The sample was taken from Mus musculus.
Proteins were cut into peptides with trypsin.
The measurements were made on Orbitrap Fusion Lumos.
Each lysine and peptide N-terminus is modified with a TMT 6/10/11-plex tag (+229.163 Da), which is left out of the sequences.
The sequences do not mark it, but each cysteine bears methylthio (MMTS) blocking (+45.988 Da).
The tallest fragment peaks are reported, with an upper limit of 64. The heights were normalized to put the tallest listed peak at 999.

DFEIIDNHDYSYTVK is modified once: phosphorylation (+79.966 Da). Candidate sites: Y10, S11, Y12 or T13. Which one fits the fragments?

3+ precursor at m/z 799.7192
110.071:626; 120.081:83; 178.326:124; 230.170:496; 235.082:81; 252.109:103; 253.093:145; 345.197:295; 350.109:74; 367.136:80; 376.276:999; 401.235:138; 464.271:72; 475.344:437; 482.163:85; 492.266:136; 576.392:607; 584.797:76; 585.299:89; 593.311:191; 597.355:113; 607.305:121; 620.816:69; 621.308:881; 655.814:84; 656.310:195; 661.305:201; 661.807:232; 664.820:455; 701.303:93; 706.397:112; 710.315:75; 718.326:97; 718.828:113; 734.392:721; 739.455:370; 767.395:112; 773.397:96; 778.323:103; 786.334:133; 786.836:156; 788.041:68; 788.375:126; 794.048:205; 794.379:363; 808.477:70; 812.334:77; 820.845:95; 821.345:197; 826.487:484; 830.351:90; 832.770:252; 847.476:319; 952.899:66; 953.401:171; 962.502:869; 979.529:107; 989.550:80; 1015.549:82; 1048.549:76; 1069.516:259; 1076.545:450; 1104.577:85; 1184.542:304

The modified residue is Y10: DFEIIDNHDY[Phospho]SYTVK. b10^2+ at 786.334 and y5 at 826.487: consistent with Y10, not with S11. Modification at Y10 explains y4 at 739.455, b10^2+ at 786.334 and y5 at 826.487; modification at Y12 does not. The signal assigned to y3 at 576.392, y4 at 739.455 and y5 at 826.487 is compatible with Y10 and not with T13.

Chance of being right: 99%
Fragment matches:
y1	376.276
y2	475.344
y3	576.392
y4	739.455
y5	826.487
y6	1069.516
y7	1184.542
y8^2+	661.305
y9^2+	718.326
b1	345.197
b2	492.266
b3	621.308
b4	734.392
b5	847.476
b6	962.502
b7	1076.545
b8^2+	607.305
b9^2+	664.820
b10^2+	786.334
y5-18	808.477
b9-18^2+	655.814
b9-17^2+	656.310
b11-18^2+	820.845
b11-17^2+	821.345
b13-18^2+	952.899
b13-17^2+	953.401
a2	464.271
a3	593.311
a4	706.397
a7	1048.549
precursor-17^3+	794.048
internal-NH	252.109
internal-HD	253.093
internal-DNH	367.136
internal-DNHD	482.163
immonium H	110.071
immonium F	120.081
tag ion	230.170
y8^2+ M+1	661.807
y9^2+ M+1	718.828
b10^2+ M+1	786.836
precursor-17^3+ M+1	794.379